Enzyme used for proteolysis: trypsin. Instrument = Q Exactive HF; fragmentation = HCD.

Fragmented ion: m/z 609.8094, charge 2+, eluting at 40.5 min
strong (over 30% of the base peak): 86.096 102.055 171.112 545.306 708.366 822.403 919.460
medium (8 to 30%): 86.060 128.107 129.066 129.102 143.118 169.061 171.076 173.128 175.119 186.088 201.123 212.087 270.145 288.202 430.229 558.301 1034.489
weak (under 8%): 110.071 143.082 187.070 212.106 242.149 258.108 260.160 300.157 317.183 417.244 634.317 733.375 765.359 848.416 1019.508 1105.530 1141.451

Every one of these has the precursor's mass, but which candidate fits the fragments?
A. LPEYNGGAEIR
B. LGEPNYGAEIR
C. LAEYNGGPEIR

Choose B, LGEPNYGAEIR.

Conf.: 99%
Labelled peaks:
| m/z | ion |
|---|---|
| 86.096 | Imm-L/I |
| 102.055 | Imm-E |
| 129.066 | int GA |
| 143.118 | a2 |
| 169.061 | int GE-H2O |
| 171.112 | b2 |
| 175.119 | y1 |
| 187.070 | int GE |
| 258.108 | int GAE |
| 288.202 | y2 |
| 300.157 | b3 |
| 417.244 | y3 |
| 545.306 | y5 |
| 708.366 | y6 |
| 822.403 | y7 |
| 919.460 | y8 |
| 1105.530 | y10 |